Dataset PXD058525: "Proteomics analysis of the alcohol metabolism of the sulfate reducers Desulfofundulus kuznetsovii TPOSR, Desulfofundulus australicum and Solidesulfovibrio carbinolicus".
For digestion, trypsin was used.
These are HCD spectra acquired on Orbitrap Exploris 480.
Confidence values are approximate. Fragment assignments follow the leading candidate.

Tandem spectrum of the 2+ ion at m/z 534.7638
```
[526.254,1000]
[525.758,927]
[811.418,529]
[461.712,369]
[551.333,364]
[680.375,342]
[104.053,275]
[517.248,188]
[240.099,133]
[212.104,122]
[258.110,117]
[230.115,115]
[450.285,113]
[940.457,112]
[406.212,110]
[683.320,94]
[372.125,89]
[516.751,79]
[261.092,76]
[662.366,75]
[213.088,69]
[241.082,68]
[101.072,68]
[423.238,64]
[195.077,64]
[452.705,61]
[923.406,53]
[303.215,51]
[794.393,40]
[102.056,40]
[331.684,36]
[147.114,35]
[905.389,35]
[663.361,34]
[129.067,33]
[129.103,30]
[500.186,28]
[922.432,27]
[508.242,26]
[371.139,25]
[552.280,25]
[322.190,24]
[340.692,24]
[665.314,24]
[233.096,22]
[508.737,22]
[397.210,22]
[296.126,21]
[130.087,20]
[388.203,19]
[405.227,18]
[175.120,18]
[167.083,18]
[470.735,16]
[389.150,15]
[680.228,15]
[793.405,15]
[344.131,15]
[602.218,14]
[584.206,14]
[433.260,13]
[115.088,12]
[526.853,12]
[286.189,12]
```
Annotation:
mz,ion
147.114,y1 +K
303.215,y2 +R
450.285,y3 +F
551.333,y4 +T
680.375,y5 +E
340.692,y5 2+
811.418,y6 +M
406.212,y6 2+
940.457,y7 +E
470.735,y7 2+
258.110,b2 +QE
389.150,b3 +M
461.712,b7 2+
129.103,y1-H2O
130.087,y1-NH3
286.189,y2-NH3
433.260,y3-NH3
662.366,y5-H2O
331.684,y5-H2O 2+
793.405,y6-H2O
794.393,y6-NH3
397.210,y6-H2O 2+
240.099,b2-H2O
241.082,b2-NH3
371.139,b3-H2O
372.125,b3-NH3
500.186,b4-H2O
602.218,b5-NH3
905.389,b7-NH3
452.705,b7-H2O 2+
101.072,a1
230.115,a2
525.758,parent-H2O 2+
526.254,parent-NH3 2+
233.096,internal EM-CO
261.092,internal EM
405.227,internal TFR
102.056,imm. E
104.053,imm. M
Candidate sequences:
1. QEMETFRK (confidence 0.99)
Modifications: none | Monoisotopic mass: 1067.5070 Da | Error: +5.7 ppm | Share of listed intensity explained: 83% | Source protein: Phosphoenolpyruvate synthase (C3Y92_12885, A0A4P6HLI7) | Location: 1144-1151